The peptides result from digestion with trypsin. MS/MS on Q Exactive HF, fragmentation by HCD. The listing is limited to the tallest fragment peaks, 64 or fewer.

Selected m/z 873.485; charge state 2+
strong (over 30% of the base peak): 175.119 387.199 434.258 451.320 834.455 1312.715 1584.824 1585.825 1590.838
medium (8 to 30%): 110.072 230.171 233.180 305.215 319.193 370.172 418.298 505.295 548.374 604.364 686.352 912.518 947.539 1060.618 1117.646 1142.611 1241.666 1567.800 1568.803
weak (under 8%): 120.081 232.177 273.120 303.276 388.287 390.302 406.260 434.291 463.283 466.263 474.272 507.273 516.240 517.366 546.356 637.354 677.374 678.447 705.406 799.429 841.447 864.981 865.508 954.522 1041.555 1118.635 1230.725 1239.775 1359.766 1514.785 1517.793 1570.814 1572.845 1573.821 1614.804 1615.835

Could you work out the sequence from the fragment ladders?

Precursor record: m/z 873.485 | charge 2+ | neutral mass 1744.955 Da.

y ladder from the C-terminus, baseline water + proton = 19.018:
y1 175.119: +156.101 = R
y3 387.199: +212.080 = a gap (could be D + P, in either order)
y4 516.240: +129.041 = E
y6 686.352: +170.112 = a gap (could be A + V, or G + L/I, in either order)
y7 799.429: +113.077 = L/I
y8 912.518: +113.089 = L/I
y9 1041.555: +129.037 = E
y10 1142.611: +101.056 = T
y11 1241.666: +99.055 = V
y12 1312.715: +71.049 = A
End of the y ladder to MH+: 433.25 = E with the terminal +304.21

b-ion series, N-terminus onward, starting at 1.007 (a proton):
b1 434.258: +433.251 = E with the terminal +304.21
b2 505.295: +71.037 = A
b3 604.364: +99.069 = V
b4 705.406: +101.042 = T
b5 834.455: +129.049 = E
b6 947.539: +113.084 = L/I
b7 1060.618: +113.079 = L/I
b8 1117.646: +57.028 = G
b9 1230.725: +113.079 = L/I
b10 1359.766: +129.041 = E
What is left from the last b ion to MH+ less water: 368.19 = unidentified residues

That gives (+304.21)-EAVTELLGLE(212.080 Da)R; these steps do not settle the rest. L stands for leucine or isoleucine, which have the same mass.

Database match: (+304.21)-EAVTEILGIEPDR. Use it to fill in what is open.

- PD: calculated 212.080, observed 212.080
Its calculated mass is 1744.953 Da, and the precursor gives 1744.955.

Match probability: 99%
Annotation: y1 (175.119), y2-NH3 (273.120), whole tag (305.215), y3-NH3 (370.172), y3 (387.199), a1 (406.260), b1 (434.258), b2 (505.295), y4 (516.240), b3 (604.364), y6 (686.352), b4 (705.406), y7 (799.429), b5 (834.455), precursor-NH3++ (864.981), y8 (912.518), b6 (947.539), y9 (1041.555), b7 (1060.618), b8 (1117.646), y10 (1142.611), b9 (1230.725), y11 (1241.666), y12 (1312.715), b10 (1359.766)